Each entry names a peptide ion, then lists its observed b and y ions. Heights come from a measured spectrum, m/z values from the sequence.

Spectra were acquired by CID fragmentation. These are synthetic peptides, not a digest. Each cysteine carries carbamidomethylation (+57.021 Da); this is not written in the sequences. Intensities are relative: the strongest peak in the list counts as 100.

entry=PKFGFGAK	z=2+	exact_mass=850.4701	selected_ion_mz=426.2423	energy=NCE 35
mz[147.113]=5 "y1"; mz[218.150]=1 "y2"; mz[226.155]=26 "b2"; mz[275.171]=2 "y3"; mz[373.223]=6 "b3";
mz[377.716]=14 "y7 2+"; mz[479.261]=12 "y5"; mz[577.313]=2 "b5"; mz[626.330]=100 "y6"; mz[634.335]=2 "b6";
mz[705.372]=11 "b7"; mz[754.425]=16 "y7"

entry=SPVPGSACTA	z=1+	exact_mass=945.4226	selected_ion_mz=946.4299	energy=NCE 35
mz[596.304]=3 "b7"; mz[663.277]=100 "y7"; mz[756.334]=5 "b8"; mz[762.345]=9 "y8"; mz[857.382]=7 "b9"

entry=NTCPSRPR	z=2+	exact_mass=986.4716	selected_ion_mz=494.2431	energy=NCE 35
mz[175.119]=22 "y1"; mz[216.098]=17 "b2"; mz[258.156]=4 "y4 2+"; mz[272.172]=59 "y2"; mz[306.682]=34 "y5 2+";
mz[358.661]=33 "b6 2+"; mz[376.129]=32 "b3"; mz[386.698]=79 "y6 2+"; mz[407.187]=43 "b7 2+"; mz[428.273]=46 "y3";
mz[437.222]=61 "y7 2+"; mz[473.181]=57 "b4"; mz[515.305]=7 "y4"; mz[560.213]=38 "b5"; mz[612.358]=100 "y5";
mz[716.314]=45 "b6"; mz[772.388]=25 "y6"; mz[813.367]=30 "b7"; mz[873.436]=3 "y7"

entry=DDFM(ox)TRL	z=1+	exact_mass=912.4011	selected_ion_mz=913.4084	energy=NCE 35
mz[389.251]=2 "y3"; mz[525.165]=2 "b4"; mz[683.354]=100 "y5"; mz[782.314]=9 "b6"; mz[798.381]=47 "y6"

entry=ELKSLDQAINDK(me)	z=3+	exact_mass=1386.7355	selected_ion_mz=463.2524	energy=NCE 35
mz[243.134]=2 "b2"; mz[252.145]=21 "y4 2+"; mz[276.155]=3 "y2"; mz[287.663]=18 "y5 2+"; mz[343.690]=2 "b6 2+";
mz[351.693]=26 "y6 2+"; mz[390.198]=64 "y3"; mz[407.719]=4 "b7 2+"; mz[409.206]=6 "y7 2+"; mz[443.237]=5 "b8 2+";
mz[499.779]=2 "b9 2+"; mz[503.282]=100 "y4"; mz[509.264]=1 "y9 2+"; mz[573.312]=32 "y10 2+"; mz[574.320]=62 "y5";
mz[629.854]=1 "y11 2+"; mz[686.372]=3 "b6"; mz[702.378]=4 "y6"

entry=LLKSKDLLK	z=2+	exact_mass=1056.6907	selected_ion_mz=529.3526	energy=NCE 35
mz[227.175]=10 "b2"; mz[260.197]=5 "y2"; mz[355.270]=5 "b3"; mz[373.281]=35 "y3"; mz[399.758]=3 "b7 2+";
mz[416.269]=100 "y7 2+"; mz[442.302]=10 "b4"; mz[456.300]=6 "b8 2+"; mz[472.811]=45 "y8 2+"; mz[488.308]=14 "y4";
mz[570.397]=5 "b5"; mz[616.403]=10 "y5"; mz[685.424]=38 "b6"; mz[703.435]=66 "y6"; mz[798.508]=9 "b7";
mz[831.530]=59 "y7"; mz[911.592]=36 "b8"; mz[944.614]=2 "y8"

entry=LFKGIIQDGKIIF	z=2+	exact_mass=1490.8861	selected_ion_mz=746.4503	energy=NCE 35
mz[261.160]=2 "b2"; mz[279.170]=2 "y2"; mz[389.255]=2 "b3"; mz[446.276]=2 "b4"; mz[458.269]=1 "b8 2+";
mz[520.349]=3 "y4"; mz[523.816]=3 "y9 2+"; mz[550.827]=5 "b10 2+"; mz[559.360]=12 "b5"; mz[577.371]=7 "y5";
mz[607.369]=39 "b11 2+"; mz[616.374]=11 "y11 2+"; mz[663.911]=100 "b12 2+"; mz[672.444]=16 "b6"; mz[689.908]=7 "y12 2+";
mz[692.398]=5 "y6"; mz[800.503]=7 "b7"; mz[820.456]=3 "y7"; mz[915.530]=12 "b8"; mz[933.540]=11 "y8";
mz[972.551]=2 "b9"; mz[1046.625]=2 "y9"; mz[1100.646]=8 "b10"; mz[1103.646]=10 "y10"; mz[1213.730]=8 "b11";
mz[1231.741]=2 "y11"

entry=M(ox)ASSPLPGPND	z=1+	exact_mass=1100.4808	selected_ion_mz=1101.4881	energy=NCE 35
mz[345.140]=6 "y3"; mz[402.162]=2 "y4"; mz[499.215]=100 "y5"; mz[603.281]=4 "b6"; mz[612.299]=1 "y6";
mz[709.352]=26 "y7"; mz[757.355]=3 "b8"; mz[796.384]=11 "y8"; mz[883.416]=6 "y9"; mz[968.451]=8 "b10"

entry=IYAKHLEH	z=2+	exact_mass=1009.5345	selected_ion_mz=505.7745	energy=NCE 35
mz[156.077]=18 "y1"; mz[268.135]=2 "y4 2+"; mz[277.155]=23 "b2"; mz[285.119]=6 "y2"; mz[332.182]=2 "y5 2+";
mz[348.192]=8 "b3"; mz[367.701]=8 "y6 2+"; mz[398.203]=20 "y3"; mz[428.240]=100 "b7 2+"; mz[449.233]=48 "y7 2+";
mz[476.287]=9 "b4"; mz[535.262]=33 "y4"; mz[613.346]=2 "b5"; mz[663.357]=22 "y5"; mz[726.430]=11 "b6";
mz[734.394]=70 "y6"; mz[855.472]=52 "b7"; mz[897.458]=7 "y7"

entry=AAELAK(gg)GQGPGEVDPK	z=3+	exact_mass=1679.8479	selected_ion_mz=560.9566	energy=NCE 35
mz[229.634]=1 "y4 2+"; mz[244.166]=50 "y2"; mz[272.124]=18 "b3"; mz[322.666]=1 "y6 2+"; mz[349.695]=2 "b6 2+";
mz[359.193]=10 "y3"; mz[371.193]=31 "y7 2+"; mz[378.206]=3 "b7 2+"; mz[385.208]=23 "b4"; mz[399.703]=32 "y8 2+";
mz[442.235]=10 "b8 2+"; mz[456.245]=31 "b5"; mz[458.261]=13 "y4"; mz[463.733]=10 "y9 2+"; mz[470.746]=19 "b9 2+";
mz[492.243]=100 "y10 2+"; mz[519.272]=16 "b10 2+"; mz[547.783]=6 "b11 2+"; mz[587.304]=5 "y5"; mz[612.304]=7 "b12 2+";
mz[613.312]=62 "y11 2+"; mz[644.325]=10 "y6"; mz[648.831]=99 "y12 2+"; mz[661.839]=9 "b13 2+"; mz[698.383]=51 "b6";
mz[705.373]=81 "y13 2+"; mz[719.352]=59 "b14 2+"; mz[741.378]=21 "y7"; mz[755.405]=9 "b7"; mz[767.878]=16 "b15 2+";
mz[769.894]=55 "y14 2+"; mz[798.399]=22 "y8"; mz[805.413]=7 "y15 2+"; mz[883.463]=13 "b8"; mz[940.485]=11 "b9";
mz[983.479]=4 "y10"; mz[1296.654]=1 "y12"

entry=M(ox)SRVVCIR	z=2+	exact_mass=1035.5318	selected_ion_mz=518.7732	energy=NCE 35
mz[175.119]=62 "y1"; mz[235.075]=7 "b2"; mz[245.626]=7 "b4 2+"; mz[274.155]=3 "y4 2+"; mz[288.203]=17 "y2";
mz[375.175]=17 "b6 2+"; mz[391.176]=17 "b3"; mz[401.739]=21 "y6 2+"; mz[431.717]=28 "b7 2+"; mz[445.255]=34 "y7 2+";
mz[448.234]=41 "y3"; mz[490.244]=100 "b4"; mz[547.302]=55 "y4"; mz[589.313]=31 "b5"; mz[646.370]=69 "y5";
mz[749.343]=38 "b6"; mz[862.427]=83 "b7"; mz[889.504]=7 "y7"